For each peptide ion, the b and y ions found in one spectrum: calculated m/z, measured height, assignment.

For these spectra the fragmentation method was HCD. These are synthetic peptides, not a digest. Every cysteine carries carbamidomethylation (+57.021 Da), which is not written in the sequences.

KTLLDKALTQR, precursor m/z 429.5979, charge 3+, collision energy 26
175.1190; 4.0 y1
230.1499; 2.0 b2
259.1583; 2.0 y4^2+
294.6768; 2.0 y5^2+
303.1775; 4.0 y2
343.2340; 2.0 b3
350.2236; 2.0 b6^2+
358.7243; 10.0 y6^2+
385.7422; 6.0 b7^2+
404.2252; 36.0 y3
416.2378; 7.0 y7^2+
442.2842; 4.0 b8^2+
456.3181; 4.0 b4
472.7798; 18.0 y8^2+
517.3093; 39.0 y4
529.3218; 42.0 y9^2+
571.3450; 20.0 b5
579.8457; 100.0 y10^2+
588.3464; 33.0 y5
699.4399; 9.0 b6
716.4413; 5.0 y6
770.4771; 2.0 b7
831.4683; 7.0 y7
944.5524; 5.0 y8

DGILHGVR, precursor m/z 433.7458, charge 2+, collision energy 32
173.0557; 6.0 b2
175.1190; 18.0 y1
234.6375; 55.0 y4^2+
274.1874; 3.0 y2
286.1397; 28.0 b3
291.1795; 29.0 y5^2+
331.2088; 55.0 y3
347.7216; 4.0 y6^2+
376.2323; 14.0 y7^2+
468.2677; 100.0 y4
536.2827; 3.0 b5
581.3518; 89.0 y5
593.3042; 2.0 b6
694.4359; 5.0 y6
751.4573; 2.0 y7

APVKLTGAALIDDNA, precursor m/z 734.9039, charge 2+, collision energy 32
169.0972; 14.0 b2
204.0979; 23.0 y2
268.1656; 9.0 b3
319.1248; 7.0 y3
369.7291; 4.0 b8^2+
396.2605; 9.0 b4
405.2476; 21.0 b9^2+
434.1518; 7.0 y4
461.7896; 18.0 b10^2+
509.3446; 17.0 b5
518.3317; 3.0 b11^2+
547.2358; 5.0 y5
575.8452; 4.0 b12^2+
610.3923; 13.0 b6
633.3586; 6.0 b13^2+
660.3199; 1.0 y6
667.4138; 10.0 b7
690.3801; 2.0 b14^2+
738.4509; 30.0 b8
809.4880; 86.0 b9
922.5720; 100.0 b10
1035.6561; 23.0 b11
1150.6830; 8.0 b12
1201.6423; 3.0 y12
1265.7100; 7.0 b13

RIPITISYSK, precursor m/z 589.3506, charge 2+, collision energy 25
147.1128; 54.0 y1
234.1448; 100.0 y2
270.1924; 20.0 b2
291.1921; 2.0 b5^2+
347.7342; 5.0 b6^2+
391.2502; 14.0 b7^2+
397.2082; 32.0 y3
472.7818; 2.0 b8^2+
480.3293; 17.0 b4
484.2402; 45.0 y4
516.2979; 16.0 b9^2+
581.3770; 10.0 b5
597.3243; 8.0 y5
694.4610; 35.0 b6
698.3719; 9.0 y6
781.4930; 33.0 b7
908.5088; 15.0 y8
944.5564; 54.0 b8
1021.5928; 10.0 y9
1031.5884; 42.0 b9